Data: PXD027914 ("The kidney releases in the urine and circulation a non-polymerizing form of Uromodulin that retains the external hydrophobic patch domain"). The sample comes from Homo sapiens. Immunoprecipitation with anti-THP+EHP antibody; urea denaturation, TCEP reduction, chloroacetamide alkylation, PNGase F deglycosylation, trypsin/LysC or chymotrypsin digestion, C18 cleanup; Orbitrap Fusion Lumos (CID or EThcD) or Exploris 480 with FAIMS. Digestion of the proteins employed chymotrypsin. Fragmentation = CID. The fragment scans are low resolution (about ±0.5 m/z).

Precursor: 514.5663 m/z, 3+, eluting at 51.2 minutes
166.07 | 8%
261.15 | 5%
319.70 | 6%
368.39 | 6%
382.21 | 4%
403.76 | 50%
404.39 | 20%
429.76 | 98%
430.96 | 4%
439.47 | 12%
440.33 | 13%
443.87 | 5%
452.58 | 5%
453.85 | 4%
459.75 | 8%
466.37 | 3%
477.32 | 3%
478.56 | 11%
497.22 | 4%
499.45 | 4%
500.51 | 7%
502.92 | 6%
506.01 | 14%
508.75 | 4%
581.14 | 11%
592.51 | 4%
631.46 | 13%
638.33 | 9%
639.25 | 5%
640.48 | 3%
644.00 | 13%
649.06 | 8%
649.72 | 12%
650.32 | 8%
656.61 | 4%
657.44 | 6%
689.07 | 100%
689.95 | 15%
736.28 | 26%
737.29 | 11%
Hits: {"HHTYVPAPPC(cam)TDF": 0.99}
Modifications: carbamidomethylation on C10
Calculated monoisotopic mass: 1540.6769 Da
Backbone bonds with an ion: 6 of 12
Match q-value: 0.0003
Protein: N-acetylmuramoyl-L-alanine amidase (PGLYRP2, Q96PD5)
Species: Homo sapiens
Neutral mass: 1540.677 Da
Peak assignments: y1 (166.07); b5^2 (319.70); b6^2 (368.39); y3 (382.21); b7^2 (403.76); p-18^3 (508.75); b10^2 (581.14); b11^2 (631.46); b5 (638.33); b12^2 (689.07); y6 (736.28); y6 isotope (737.29)